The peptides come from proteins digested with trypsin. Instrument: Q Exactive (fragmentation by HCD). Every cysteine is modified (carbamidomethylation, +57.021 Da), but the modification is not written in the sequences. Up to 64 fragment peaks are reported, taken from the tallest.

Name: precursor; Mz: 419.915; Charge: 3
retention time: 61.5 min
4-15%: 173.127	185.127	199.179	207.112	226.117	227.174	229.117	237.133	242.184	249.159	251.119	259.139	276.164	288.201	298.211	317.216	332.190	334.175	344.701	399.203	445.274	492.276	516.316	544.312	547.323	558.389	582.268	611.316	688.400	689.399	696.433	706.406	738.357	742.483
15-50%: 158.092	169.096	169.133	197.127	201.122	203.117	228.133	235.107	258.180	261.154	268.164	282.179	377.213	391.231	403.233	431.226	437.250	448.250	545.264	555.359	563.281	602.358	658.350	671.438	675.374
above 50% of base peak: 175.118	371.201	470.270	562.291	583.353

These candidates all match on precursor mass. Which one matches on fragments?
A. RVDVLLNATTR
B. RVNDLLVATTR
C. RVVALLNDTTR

A fits best. Matching the b and y ions to the spectrum gives 10 for A, 5 for B and 3 for C.

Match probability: 99%
Assignments: b4 = 470.270; b5 = 583.353; b3 = 371.201; y5 = 562.291; y1 = 175.118; y4-NH3 = 431.226; y4 = 448.250; y3 = 377.213; a5 = 555.359; y5-NH3 = 545.264; y6 = 675.374; y6-NH3 = 658.350; internal LN = 228.133; y1-NH3 = 158.092; y2-NH3 = 259.139; b6 = 696.433; y2 = 276.164; internal LL-CO = 199.179; internal LL = 227.174